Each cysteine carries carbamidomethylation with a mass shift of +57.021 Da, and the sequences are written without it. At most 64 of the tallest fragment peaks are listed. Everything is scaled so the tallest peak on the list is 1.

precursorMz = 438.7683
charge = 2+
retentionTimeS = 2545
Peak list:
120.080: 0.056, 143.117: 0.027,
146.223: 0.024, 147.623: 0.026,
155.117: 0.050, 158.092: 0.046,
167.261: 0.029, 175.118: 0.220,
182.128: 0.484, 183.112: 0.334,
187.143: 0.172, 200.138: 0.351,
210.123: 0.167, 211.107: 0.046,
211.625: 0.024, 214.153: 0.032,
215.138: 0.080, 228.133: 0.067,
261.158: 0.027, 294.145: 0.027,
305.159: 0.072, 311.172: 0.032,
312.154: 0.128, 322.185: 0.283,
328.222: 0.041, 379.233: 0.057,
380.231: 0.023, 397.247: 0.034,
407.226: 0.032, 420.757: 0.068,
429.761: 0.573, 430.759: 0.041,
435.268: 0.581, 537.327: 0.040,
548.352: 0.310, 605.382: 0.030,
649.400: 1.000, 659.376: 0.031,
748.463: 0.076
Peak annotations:
  175.118 y1
  322.185 y2
  435.268 y3
  548.352 y4
  649.400 y5
  748.463 y6
  228.133 b2
  158.092 y1-NH3
  305.159 y2-NH3
  210.123 b2-H2O
  211.107 b2-NH3
  311.172 b3-H2O
  312.154 b3-NH3
  200.138 a2
  429.761 p-H2O++
  187.143 int TL-CO
  215.138 int TL
  261.158 int LF
  328.222 int TLL
  120.080 imm F
Ranked matches:
#1 QVTLLFR | 0.99
Modified residues: none
Precursor mass error: -1.0 ppm
Explained intensity: 75%
Cleavages seen: 6 of 6
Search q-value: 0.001
Residues whose order the peaks leave open: none

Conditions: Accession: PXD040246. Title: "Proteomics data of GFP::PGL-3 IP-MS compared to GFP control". The analysed material came from Caenorhabditis elegans. Sample details: material: embryos; treatment: heat stress (26 °C); extract: GFP-Trap immunoprecipitation. The sample was digested using trypsin. Measured on Orbitrap Exploris 480 (HCD).